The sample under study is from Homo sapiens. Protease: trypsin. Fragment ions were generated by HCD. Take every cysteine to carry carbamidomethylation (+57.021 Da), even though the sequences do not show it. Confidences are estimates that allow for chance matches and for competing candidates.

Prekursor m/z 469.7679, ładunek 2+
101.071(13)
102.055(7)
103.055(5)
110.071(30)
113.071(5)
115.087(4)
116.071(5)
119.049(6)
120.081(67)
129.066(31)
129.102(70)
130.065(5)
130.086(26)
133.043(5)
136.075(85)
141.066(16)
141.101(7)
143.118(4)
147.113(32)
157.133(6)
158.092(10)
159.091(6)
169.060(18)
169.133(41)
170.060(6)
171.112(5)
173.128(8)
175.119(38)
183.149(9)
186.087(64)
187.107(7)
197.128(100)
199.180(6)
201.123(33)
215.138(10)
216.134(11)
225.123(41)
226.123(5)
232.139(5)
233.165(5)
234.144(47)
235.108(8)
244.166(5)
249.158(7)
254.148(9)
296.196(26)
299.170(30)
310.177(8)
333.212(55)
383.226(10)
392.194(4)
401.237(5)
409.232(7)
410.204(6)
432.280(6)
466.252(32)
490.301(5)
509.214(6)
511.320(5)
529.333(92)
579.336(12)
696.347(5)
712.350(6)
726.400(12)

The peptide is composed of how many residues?
The peptide has 9 residues.

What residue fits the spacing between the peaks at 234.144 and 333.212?
Difference 99.068, in line with valine (V) (residue mass 99.068).

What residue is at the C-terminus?
It is lysine (K).

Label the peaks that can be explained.
197.13 a2 | 529.33 y5 | 129.10 y1-H2O | 333.21 y3 | 234.14 y2 | 225.12 b2 | 147.11 y1 | 299.17 int. LGQ | 296.20 int. PVV | 130.09 y1-NH3 | 101.07 imm. Q | 216.13 y2-H2O | 383.23 int. PVVS | 254.15 a3 | 410.20 b4 | 432.28 y4 | 511.32 y5-H2O | 392.19 b4-H2O

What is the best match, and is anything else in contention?
[Gln->pyro-Glu]-QLGQPVVSK [0.99]